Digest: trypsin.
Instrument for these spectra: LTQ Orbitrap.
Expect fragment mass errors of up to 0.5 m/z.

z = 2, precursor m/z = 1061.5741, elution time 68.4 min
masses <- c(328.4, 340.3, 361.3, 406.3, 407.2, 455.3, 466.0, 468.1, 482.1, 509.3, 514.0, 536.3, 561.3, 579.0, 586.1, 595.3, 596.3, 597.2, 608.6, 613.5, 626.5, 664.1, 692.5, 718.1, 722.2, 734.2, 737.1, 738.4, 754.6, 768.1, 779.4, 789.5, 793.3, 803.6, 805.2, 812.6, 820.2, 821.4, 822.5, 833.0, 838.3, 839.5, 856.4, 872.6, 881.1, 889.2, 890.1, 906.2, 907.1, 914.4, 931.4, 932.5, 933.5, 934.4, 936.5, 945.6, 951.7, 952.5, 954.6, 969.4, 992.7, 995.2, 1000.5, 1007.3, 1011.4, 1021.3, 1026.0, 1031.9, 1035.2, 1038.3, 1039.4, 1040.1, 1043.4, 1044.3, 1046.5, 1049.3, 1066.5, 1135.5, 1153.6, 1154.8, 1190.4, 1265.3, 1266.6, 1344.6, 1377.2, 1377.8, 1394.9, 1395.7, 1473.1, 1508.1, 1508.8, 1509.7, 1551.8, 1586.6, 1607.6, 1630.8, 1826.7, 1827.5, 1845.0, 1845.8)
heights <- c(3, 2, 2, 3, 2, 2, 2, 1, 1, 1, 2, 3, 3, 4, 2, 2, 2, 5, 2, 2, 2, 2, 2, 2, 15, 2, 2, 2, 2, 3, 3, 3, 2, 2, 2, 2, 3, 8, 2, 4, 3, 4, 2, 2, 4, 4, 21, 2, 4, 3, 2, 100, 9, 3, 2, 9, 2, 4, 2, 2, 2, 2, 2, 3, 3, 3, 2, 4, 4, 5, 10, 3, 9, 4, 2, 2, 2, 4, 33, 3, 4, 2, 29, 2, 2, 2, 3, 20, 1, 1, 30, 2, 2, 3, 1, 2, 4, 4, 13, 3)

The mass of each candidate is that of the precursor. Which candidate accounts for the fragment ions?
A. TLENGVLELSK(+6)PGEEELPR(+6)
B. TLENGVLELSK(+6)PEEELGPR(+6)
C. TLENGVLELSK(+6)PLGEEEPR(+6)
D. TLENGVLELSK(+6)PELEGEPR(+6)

The peptide is TLENGVLELSK(+6)PLGEEEPR(+6) (C).

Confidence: 0.99
Interpreted peaks:
536.3 → y4
597.2 → b6-NH3
722.2 → y6
833.0 → y15²⁺
838.3 → b8-H2O
839.5 → b8-NH3
856.4 → b8
890.1 → y16²⁺
932.5 → y8
933.5 → y8 M+1
945.6 → y17-H2O²⁺
952.5 → b9-NH3
954.6 → y17²⁺
969.4 → b9
1039.4 → b10-NH3
1135.5 → y10-H2O
1153.6 → y10
1266.6 → y11
1377.8 → y12-H2O
1395.7 → y12
1508.8 → y13
1509.7 → y13 M+1
1845.0 → b17